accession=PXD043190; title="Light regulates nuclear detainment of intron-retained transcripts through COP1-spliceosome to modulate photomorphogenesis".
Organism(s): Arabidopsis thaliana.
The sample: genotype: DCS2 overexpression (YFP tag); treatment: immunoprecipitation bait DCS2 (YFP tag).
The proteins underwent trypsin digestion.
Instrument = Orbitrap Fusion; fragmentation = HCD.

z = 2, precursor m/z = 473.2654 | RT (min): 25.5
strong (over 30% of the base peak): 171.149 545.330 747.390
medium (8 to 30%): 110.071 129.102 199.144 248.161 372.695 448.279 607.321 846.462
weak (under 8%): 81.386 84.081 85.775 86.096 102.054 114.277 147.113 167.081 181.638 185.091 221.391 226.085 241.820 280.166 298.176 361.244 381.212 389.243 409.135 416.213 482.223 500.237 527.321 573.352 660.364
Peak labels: 147.113: y(1) +K, 248.161: y(2) +T, 361.244: y(3) +L, 448.279: y(4) +S, 545.330: y(5) +P, 660.364: y(6) +D, 747.390: y(7) +S, 846.462: y(8) +V, 199.144: b(2) +VV, 129.102: y(1)-18, 527.321: y(5)-18, 171.149: a(2), 167.081: internal PS-18, 185.091: internal PS, 280.166: internal PSL-18, 298.176: internal PSL, 84.081: Imm-K-17, 86.096: Imm-L/I
Ranked matches: {"VVSDPSLTK": 0.99}
Precursor mass error: -1.7 ppm
Matched intensity: 77%
Bond coverage: 8 of 8
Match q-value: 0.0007
Observed mass: 944.516 Da
Specificity: one end was not made by the enzyme
Residues whose order the peaks leave open: none